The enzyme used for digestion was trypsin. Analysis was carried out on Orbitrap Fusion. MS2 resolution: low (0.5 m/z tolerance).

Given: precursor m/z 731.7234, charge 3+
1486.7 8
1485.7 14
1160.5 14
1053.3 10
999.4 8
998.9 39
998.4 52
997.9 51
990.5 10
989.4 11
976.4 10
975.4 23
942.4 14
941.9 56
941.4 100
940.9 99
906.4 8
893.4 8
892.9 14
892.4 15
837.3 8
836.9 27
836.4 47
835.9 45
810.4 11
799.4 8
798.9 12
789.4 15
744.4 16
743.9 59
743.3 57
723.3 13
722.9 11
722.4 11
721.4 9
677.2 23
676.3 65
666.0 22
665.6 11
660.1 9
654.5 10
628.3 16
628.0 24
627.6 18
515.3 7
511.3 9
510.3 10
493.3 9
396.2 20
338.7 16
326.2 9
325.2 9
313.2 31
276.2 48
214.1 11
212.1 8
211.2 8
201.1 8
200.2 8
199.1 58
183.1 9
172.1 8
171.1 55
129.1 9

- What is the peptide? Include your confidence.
  VVNPLGQPIDGKGEIPTSDTR
Reliability: high

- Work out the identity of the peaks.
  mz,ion
171.1,a2
199.1,b2
276.2,y2
313.2,b3
338.7,y6++
628.0,y18+++
666.0,y19+++
676.3,y6
677.2,y6 iso1
743.9,y14++
789.4,y7
836.4,y16++
892.4,y17++
941.4,y18++
975.4,y9
976.4,y9 iso1
998.4,y19++
1160.5,y11
1485.7,y14
1486.7,y14 iso1

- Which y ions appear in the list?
  y2, y6, y7, y9, y11, y14, y16, y17, y18 and y19.

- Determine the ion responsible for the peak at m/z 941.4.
  At m/z 941.4: y18++, corresponding to the last 18 residues (PLGQPIDGKGEIPTSDTR), charge 2+.